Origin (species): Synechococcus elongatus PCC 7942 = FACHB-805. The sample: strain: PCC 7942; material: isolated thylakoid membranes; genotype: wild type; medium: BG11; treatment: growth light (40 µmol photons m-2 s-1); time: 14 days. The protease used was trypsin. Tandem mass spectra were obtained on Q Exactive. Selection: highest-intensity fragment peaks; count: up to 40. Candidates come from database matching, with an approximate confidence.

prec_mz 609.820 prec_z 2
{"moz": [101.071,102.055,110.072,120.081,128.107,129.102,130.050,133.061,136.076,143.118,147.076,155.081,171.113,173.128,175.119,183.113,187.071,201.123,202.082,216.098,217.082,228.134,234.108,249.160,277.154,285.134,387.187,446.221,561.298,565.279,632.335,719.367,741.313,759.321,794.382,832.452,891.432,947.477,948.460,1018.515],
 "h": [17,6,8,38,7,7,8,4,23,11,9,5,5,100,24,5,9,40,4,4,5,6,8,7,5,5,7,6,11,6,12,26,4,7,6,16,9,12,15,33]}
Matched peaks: y1 +R = 175.119, y5 = 561.298, y6 +A = 632.335, y7 +S = 719.367, y8 +L = 832.452, y9 +D = 947.477, y10 +A = 1018.515, b2 +TV = 201.123, b4 +AD = 387.187, b2-H2O = 183.113, a2 = 173.128, int. VA-CO = 143.118, int. VA = 171.113, int. AD = 187.071, int. SAG = 216.098, immonium E = 102.055
Best hit: TVADLSAGEISR, 0.99
Molecular formula: C50H87N15O20 | Calculated mass: 1217.6252 Da | Matched intensity: 59% | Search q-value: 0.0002 | Protein: YbjN domain-containing protein (Synpcc7942_1412, Q31NC7) | Location: 120-131 | Protein's organism: Synechococcus elongatus | Precursor neutral mass: 1217.625 Da